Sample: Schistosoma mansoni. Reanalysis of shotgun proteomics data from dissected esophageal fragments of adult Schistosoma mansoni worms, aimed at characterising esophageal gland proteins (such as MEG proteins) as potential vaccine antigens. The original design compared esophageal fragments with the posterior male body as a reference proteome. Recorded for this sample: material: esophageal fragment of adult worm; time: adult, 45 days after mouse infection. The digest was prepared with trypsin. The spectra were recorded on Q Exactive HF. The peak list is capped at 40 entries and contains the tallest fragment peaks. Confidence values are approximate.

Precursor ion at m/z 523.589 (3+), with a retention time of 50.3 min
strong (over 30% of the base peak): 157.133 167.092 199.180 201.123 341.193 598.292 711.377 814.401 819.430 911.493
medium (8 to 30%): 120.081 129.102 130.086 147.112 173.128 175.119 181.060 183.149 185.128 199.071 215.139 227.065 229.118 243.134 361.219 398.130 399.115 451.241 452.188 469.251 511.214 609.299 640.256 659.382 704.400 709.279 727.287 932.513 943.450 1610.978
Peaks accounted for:
147.112,y1 +K
341.193,y2 +H(+57.02)
469.251,y3 +Q
598.292,y4 +E
711.377,y5 +L
911.493,y7 +SL
129.102,y1-H2O
130.086,y1-NH3
451.241,y3-H2O
227.065,b2-NH3
398.130,b4-H2O
399.115,b4-NH3
511.214,b5-H2O
640.256,b6-H2O
727.287,b7-H2O
452.188,internal EQH(+57.02)
Putative peptide: QDGDLESLLEQH(+57.02)K
ID confidence: 90%
Not ruled out: none
Modifications: carbamidomethylation on H12
Calculated mass: 1567.7478 Da
Share of listed intensity explained: 41%
Species: Schistosoma mansoni